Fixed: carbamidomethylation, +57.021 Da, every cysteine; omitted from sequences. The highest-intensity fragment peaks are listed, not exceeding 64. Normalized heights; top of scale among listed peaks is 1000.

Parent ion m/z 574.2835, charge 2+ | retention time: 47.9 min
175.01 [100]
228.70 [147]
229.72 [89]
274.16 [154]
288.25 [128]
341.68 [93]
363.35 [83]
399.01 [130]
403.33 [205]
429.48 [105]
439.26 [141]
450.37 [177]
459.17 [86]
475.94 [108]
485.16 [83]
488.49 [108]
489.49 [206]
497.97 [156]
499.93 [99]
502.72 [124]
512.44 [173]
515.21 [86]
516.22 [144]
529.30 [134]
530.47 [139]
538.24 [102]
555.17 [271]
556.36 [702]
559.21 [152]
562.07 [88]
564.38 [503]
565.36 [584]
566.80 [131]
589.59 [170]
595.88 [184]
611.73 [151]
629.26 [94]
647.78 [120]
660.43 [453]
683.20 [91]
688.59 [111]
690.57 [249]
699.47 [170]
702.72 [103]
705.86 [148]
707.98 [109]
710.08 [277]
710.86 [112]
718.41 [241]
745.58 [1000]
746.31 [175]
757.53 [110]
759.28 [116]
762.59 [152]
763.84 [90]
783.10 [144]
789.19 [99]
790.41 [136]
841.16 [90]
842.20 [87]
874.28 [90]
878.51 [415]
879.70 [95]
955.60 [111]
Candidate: LGVCEWEVR
Confidence: good
Calculated mass: 1146.5492 Da
Precursor mass error: +2.8 ppm
Bonds covered: 7 of 8
Precursor neutral mass: 1146.552 Da
Order not shown by the fragments: L1-G2
Explained peaks:
175.01  y1
274.16  y2
403.33  y3
489.49  y7 2+
559.21  b5
565.36  precursor-H2O 2+
589.59  y4
718.41  y5
745.58  b6
878.51  y6
879.70  y6 isotope
955.60  b8-H2O

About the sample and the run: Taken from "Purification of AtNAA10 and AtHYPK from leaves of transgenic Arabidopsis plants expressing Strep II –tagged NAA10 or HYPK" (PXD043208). The sample was sourced from Arabidopsis thaliana. Proteolysis was carried out with trypsin. Peptides were fragmented with CID and the spectra were recorded on Q Exactive HF. Fragments were measured at unit resolution, so match them within 0.5 m/z.